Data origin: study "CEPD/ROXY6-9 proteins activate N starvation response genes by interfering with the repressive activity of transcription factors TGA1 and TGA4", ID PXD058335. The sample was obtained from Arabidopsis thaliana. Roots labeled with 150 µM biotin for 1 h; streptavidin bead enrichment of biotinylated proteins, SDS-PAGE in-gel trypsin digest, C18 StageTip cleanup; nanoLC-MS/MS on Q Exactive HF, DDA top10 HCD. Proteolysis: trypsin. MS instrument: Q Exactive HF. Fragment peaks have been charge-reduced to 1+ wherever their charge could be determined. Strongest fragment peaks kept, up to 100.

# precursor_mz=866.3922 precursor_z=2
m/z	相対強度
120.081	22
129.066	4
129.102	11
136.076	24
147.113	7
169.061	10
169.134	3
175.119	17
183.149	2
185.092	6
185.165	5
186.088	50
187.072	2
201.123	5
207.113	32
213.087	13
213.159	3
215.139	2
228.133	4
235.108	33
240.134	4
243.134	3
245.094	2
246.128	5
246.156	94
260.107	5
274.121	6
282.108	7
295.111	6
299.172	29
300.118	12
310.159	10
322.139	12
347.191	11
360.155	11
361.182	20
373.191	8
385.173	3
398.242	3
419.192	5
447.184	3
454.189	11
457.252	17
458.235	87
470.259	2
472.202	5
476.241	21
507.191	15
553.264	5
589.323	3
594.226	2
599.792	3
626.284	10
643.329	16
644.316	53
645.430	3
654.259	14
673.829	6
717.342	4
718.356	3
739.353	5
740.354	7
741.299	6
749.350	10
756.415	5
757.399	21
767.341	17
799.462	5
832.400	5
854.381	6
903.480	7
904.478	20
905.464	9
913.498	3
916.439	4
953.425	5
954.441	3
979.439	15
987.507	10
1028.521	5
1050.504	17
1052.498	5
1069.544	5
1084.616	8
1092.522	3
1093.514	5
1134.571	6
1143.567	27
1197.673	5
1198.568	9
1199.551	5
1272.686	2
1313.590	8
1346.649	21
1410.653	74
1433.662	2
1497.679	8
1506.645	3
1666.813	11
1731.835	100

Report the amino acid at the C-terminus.
Arginine (R)

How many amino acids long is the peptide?
Residue count: 14.

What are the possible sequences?
1. AYSPDFM[+15.9949]FIWPN[+0.9840]AR: confident, 99%

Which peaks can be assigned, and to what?
246.156 (y(2)+), 458.235 (y(4)+), 1410.653 (y(11)+), 644.316 (y(5)+), 235.108 (b(2)+), 207.113 (a(2)+), 136.076 (Y immonium), 120.081 (F immonium), 757.399 (y(6)+), 1346.649 (y(11)-CH4SO+), 904.478 (y(7)+), 361.182 (y(3)+), 175.119 (y(1)+), 767.341 (int. PDFM[+15.9949]FI), 507.191 (int. PDFM[+15.9949]), 654.259 (int. PDFM[+15.9949]F), 213.087 (int. PD), 300.118 (int. SPD), 322.139 (b(3)+), 360.155 (int. PDF), 749.350 (y(12)++), 987.507 (y(8)-CH4SO+), 1198.568 (y(9)+), 1313.590 (y(10)+), 1497.679 (y(12)+), 282.108 (int. SPD-H2O), 185.092 (int. SP), 295.111 (int. FM[+15.9949]), 1134.571 (y(9)-CH4SO+), 419.192 (b(4)+), 717.342 (y(12)-CH4SO++), 447.184 (int. SPDF), 599.792 (y(9)++), 187.072 (int. N[+0.9840]A)

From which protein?
Methylcrotonoyl-CoA carboxylase beta chain, mitochondrial (MCCB, Q9LDD8), residues 480 to 493 (other genes whose proteins hold it: 2).